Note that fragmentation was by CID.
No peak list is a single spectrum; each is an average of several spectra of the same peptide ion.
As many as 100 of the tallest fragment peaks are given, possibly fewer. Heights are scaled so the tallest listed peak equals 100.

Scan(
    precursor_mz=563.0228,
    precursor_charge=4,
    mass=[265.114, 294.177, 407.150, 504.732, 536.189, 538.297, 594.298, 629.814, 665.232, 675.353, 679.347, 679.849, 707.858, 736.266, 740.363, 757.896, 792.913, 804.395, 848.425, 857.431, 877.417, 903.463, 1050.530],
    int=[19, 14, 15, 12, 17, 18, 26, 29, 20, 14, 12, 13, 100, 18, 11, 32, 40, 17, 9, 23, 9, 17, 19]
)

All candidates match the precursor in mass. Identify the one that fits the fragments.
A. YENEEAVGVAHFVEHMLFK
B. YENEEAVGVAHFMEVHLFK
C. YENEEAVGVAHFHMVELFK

The answer is A.

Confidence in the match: 0.99
Interpreted peaks: a2 at 265.11; y2 at 294.18; b3 at 407.15; b4 at 536.19; y4 at 538.30; y9²⁺ at 594.30; y10²⁺ at 629.81; b5 at 665.23; y5 at 675.35; y11²⁺ at 679.35; y11²⁺ iso1 at 679.85; y12²⁺ at 707.86; b6 at 736.27; y14²⁺ at 792.91; y6 at 804.40; y15-H2O²⁺ at 848.43; y15²⁺ at 857.43; y7 at 903.46; y8 at 1050.53